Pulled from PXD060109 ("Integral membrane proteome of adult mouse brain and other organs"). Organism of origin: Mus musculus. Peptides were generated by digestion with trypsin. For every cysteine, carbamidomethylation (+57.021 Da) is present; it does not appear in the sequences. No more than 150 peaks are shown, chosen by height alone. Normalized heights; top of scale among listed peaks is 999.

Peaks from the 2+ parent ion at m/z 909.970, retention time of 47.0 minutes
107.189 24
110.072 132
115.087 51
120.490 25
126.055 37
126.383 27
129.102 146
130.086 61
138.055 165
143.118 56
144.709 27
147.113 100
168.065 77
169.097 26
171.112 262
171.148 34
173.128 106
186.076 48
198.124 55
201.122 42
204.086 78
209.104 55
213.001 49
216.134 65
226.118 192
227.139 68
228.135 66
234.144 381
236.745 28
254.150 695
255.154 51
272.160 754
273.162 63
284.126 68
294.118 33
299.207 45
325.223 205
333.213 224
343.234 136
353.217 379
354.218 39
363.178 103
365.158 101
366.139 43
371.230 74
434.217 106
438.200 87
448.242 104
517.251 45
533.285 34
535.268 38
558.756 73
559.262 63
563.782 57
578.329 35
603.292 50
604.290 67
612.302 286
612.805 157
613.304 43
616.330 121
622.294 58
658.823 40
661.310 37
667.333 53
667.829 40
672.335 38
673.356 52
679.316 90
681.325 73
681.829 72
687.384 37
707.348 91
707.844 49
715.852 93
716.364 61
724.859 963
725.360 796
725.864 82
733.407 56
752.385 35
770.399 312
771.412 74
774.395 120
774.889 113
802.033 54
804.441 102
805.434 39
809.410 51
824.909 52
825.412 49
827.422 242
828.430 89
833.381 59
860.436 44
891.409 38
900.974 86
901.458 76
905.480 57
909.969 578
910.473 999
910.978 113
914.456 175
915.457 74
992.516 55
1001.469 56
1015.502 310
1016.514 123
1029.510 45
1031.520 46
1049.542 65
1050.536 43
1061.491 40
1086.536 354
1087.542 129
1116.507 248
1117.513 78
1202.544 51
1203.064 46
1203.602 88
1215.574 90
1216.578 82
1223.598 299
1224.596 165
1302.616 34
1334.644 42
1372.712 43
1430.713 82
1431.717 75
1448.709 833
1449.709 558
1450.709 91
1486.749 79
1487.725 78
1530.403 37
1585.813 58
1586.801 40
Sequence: VATVPQHATSGPGPADVSK (99%)
PTMs: none; Monoisotopic mass: 1817.9272 Da; Intensity explained: 80%; Protein match: Filamin-A (Flna, Q8BTM8); Location: 2541-2559; Neutral mass: 1817.925 Da
Marked peaks: 110.072 [imm(H)], 129.102 [y(1)-H2O], 130.086 [y(1)-NH3], 143.118 [a(2)], 147.113 [y(1)], 169.097 [int PA], 171.112 [b(2)], 173.128 [int TV-CO], 198.124 [int PQ-CO], 201.122 [int TV], 209.104 [int HA], 216.134 [y(2)-H2O], 226.118 [int PQ], 234.144 [y(2)], 254.150 [b(3)-H2O], 255.154 [b(3)-H2O isotope], 272.160 [b(3)], 273.162 [b(3) isotope], 284.126 [int PAD], 333.213 [y(3)], 343.234 [a(4)], 353.217 [b(4)-H2O], 354.218 [b(4)-H2O isotope], 363.178 [int PQH], 371.230 [b(4)], 434.217 [int PQHA], 438.200 [int PGPAD], 448.242 [y(4)], 535.268 [y(12)-NH3++], 578.329 [b(6)-H2O], 603.292 [y(13)-H2O++], 612.302 [y(13)++], 612.805 [y(13)++ isotope], 613.304 [y(13)++ 2nd isotope], 616.330 [y(6)], 622.294 [int PQHATS], 667.333 [y(14)-H2O++], 667.829 [y(14)-H2O++ isotope], 673.356 [y(7)], 715.852 [y(15)-H2O++], 716.364 [b(7)-NH3], 724.859 [y(15)++], 725.360 [y(15)++ isotope], 725.864 [y(15)++ 2nd isotope], 733.407 [b(7)], 752.385 [y(8)-H2O], 770.399 [y(8)], 774.395 [y(16)++], 804.441 [b(8)], 809.410 [y(9)-H2O], 824.909 [y(17)++], 825.412 [y(17)++ isotope], 827.422 [y(9)], 828.430 [y(9) isotope], 860.436 [y(18)++], 900.974 [p-H2O++], 901.458 [p-NH3++], 905.480 [b(9)], 909.969 [p++], 910.473 [p++ isotope], 910.978 [p++ 2nd isotope], 914.456 [y(10)], 915.457 [y(10) isotope], 992.516 [b(10)], 1015.502 [y(11)], 1016.514 [y(11) isotope], 1031.520 [b(11)-H2O], 1049.542 [b(11)], 1086.536 [y(12)], 1087.542 [y(12) isotope], 1203.602 [b(13)], 1223.598 [y(13)], 1224.596 [y(13) isotope], 1334.644 [y(14)-NH3], 1430.713 [y(15)-H2O], 1431.717 [y(15)-H2O isotope], 1448.709 [y(15)], 1449.709 [y(15) isotope], 1450.709 [y(15) 2nd isotope], 1486.749 [b(16)], 1585.813 [b(17)]